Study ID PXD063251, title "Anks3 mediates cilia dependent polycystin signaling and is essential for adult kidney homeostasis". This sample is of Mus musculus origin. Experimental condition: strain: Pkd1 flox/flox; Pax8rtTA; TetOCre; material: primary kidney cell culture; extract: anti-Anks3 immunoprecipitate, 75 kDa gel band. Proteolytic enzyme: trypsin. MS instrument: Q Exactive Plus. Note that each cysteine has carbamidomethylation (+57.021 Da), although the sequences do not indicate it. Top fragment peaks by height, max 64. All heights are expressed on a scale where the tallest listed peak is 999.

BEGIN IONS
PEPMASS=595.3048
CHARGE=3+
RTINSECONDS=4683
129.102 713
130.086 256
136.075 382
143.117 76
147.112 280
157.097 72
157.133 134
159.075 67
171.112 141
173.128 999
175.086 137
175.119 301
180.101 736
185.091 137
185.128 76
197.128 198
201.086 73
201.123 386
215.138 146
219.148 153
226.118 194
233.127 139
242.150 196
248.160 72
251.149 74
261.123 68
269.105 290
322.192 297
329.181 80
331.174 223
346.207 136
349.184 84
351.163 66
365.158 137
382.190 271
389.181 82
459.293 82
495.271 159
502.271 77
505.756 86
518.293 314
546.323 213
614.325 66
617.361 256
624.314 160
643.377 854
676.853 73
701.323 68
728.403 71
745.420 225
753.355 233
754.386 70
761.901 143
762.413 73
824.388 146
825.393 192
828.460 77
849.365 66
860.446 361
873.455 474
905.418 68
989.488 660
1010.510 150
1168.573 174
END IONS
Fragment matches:
y1: 147.112
y3: 346.207
y4: 459.293
y5: 546.323
y6: 643.377
y6 2+: 322.192
b2: 269.105
b3: 382.190
b4: 495.271
b5: 624.314
b6: 753.355
y1-H2O: 129.102
y1-NH3: 130.086
y2-NH3: 201.123
y3-NH3: 329.181
Assignment: MHILEETSAEPSLQAK - 90%
Modifications: none | Calculated monoisotopic mass: 1782.8822 Da | Precursor error: +5.8 ppm | Share of listed intensity explained: 33% | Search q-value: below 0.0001 | Source protein: Myocardin-related transcription factor A (Mrtfa, Q8K4J6) | Residues: 77-92 | Organism: Mus musculus | Stretches of unproven order: M1-H2, T7-E10, Q14-A15